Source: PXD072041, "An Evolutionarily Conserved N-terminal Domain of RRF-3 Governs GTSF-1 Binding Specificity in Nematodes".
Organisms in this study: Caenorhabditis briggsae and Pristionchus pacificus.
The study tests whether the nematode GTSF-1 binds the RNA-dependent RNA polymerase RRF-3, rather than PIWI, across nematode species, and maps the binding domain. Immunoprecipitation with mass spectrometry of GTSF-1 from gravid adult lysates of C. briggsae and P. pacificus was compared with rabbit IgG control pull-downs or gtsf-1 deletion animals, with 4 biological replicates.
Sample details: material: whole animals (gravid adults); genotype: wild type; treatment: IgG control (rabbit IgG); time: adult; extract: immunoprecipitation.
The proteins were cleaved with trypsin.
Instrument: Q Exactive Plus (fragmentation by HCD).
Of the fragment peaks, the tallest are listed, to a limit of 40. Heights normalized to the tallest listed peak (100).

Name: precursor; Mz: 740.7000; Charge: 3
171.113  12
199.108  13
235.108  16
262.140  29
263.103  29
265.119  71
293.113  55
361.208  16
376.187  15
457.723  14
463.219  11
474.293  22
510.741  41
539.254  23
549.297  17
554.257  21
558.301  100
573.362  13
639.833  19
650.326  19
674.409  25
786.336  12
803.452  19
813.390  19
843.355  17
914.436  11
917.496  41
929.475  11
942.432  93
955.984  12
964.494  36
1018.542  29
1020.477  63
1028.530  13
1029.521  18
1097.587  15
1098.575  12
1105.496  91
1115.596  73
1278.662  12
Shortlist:
- YEAGDHLGVYPTNETVLVDK (almost certain, 99%)
Mods: none
Formula: C99H150N24O34
Monoisotopic mass: 2219.0746 Da
Share of listed intensity explained: 72%
Cleavages seen: 12 of 19
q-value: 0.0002
Protein's organism: Pristionchus pacificus
Observed mass: 2219.078 Da
Peaks accounted for: 171.113 is internal LG, 199.108 is internal PT, 262.140 is y2, 265.119 is a2, 293.113 is b2, 361.208 is y3, 474.293 is y4, 549.297 is y10-H2O++, 558.301 is y10++, 573.362 is y5, 639.833 is y11++, 674.409 is y6, 786.336 is b7, 803.452 is y7, 914.436 is a9, 917.496 is y8, 942.432 is b9, 955.984 is y18-NH3++, 964.494 is y18++, 1018.542 is y9, 1097.587 is y10-H2O, 1098.575 is y10-NH3, 1105.496 is b10, 1115.596 is y10, 1278.662 is y11